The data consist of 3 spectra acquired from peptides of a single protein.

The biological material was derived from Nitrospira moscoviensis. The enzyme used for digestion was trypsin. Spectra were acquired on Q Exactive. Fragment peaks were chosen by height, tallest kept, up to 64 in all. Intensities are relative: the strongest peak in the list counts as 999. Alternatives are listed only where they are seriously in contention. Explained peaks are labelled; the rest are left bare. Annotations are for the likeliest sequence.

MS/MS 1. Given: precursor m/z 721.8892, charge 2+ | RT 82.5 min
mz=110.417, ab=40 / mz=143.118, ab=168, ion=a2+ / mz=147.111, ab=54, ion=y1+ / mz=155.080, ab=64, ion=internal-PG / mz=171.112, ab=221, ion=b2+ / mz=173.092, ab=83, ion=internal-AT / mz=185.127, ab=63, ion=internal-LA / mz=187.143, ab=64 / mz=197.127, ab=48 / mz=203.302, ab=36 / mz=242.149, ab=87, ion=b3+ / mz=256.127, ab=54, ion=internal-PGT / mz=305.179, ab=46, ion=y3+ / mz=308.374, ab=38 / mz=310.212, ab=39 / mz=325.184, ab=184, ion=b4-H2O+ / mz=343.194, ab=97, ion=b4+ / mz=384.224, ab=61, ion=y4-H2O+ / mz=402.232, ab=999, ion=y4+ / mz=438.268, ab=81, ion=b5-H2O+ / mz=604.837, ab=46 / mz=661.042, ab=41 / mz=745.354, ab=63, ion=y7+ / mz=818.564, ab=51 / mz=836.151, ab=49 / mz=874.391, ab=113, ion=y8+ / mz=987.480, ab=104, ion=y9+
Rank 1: GLATILEEVDPGTK, probability 0.99

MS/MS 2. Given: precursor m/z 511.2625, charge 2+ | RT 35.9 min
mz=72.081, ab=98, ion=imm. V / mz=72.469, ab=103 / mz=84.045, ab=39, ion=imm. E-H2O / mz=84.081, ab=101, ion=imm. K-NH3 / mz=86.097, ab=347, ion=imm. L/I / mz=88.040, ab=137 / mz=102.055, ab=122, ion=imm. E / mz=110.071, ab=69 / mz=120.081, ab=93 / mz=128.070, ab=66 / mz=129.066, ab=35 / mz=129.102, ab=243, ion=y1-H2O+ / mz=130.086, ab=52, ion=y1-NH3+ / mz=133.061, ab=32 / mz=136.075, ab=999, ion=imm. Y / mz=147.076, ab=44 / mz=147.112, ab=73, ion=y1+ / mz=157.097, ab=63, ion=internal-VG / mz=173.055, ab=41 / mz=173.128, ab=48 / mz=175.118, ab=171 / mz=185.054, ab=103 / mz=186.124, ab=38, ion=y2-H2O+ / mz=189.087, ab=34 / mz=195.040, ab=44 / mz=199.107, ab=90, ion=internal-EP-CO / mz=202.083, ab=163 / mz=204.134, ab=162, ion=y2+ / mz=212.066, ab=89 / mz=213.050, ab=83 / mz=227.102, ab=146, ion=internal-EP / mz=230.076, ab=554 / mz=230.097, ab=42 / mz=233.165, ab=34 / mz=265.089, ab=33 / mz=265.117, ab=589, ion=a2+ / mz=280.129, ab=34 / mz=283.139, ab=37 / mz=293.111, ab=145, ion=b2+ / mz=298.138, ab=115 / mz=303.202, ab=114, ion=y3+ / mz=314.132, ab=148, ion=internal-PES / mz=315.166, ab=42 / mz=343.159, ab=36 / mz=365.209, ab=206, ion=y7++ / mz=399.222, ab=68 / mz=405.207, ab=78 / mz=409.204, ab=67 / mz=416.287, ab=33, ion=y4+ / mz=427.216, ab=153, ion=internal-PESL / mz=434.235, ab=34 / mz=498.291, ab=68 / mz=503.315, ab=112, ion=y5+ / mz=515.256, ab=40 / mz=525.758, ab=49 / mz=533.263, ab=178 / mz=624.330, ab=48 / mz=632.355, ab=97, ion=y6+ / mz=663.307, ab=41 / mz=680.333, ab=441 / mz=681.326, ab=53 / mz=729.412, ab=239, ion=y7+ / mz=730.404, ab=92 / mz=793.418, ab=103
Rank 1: YEPESLVGK, probability 0.99

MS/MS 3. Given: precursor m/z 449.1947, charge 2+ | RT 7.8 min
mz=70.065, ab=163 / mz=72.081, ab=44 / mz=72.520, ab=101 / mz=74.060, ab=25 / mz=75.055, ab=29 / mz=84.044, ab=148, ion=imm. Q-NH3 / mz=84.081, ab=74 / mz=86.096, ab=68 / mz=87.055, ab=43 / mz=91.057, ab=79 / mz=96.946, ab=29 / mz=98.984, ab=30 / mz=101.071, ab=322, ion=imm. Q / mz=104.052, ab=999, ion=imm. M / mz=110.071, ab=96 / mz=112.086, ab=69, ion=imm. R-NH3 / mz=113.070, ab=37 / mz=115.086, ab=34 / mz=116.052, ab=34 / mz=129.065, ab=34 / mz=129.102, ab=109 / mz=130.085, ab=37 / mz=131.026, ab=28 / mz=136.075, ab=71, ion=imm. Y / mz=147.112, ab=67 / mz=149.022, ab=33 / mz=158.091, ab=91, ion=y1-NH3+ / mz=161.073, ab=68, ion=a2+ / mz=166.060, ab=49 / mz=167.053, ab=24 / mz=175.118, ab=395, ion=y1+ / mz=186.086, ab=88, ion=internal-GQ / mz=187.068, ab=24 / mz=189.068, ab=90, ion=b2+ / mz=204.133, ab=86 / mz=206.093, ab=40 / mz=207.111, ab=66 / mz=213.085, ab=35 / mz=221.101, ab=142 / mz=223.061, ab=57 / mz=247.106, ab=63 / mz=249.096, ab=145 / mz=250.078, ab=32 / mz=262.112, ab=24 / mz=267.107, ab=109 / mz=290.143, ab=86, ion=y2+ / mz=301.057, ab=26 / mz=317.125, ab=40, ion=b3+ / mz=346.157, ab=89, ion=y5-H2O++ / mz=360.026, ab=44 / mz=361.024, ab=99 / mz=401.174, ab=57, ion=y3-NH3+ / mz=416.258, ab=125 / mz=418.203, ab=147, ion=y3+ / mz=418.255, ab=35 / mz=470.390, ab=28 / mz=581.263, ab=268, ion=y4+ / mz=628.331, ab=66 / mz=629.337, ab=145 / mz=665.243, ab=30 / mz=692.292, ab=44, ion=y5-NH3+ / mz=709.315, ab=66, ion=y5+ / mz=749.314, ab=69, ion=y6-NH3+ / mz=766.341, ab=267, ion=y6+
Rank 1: MGQYQDR, probability 0.99

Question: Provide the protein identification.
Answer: Methionine--tRNA ligase (metG, A0A0K2GGT8).

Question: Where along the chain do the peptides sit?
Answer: MGQYQDR (165-171), YEPESLVGK (607-615), GLATILEEVDPGTK (647-660).

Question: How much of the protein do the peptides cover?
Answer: 30 of its 662 residues (5%).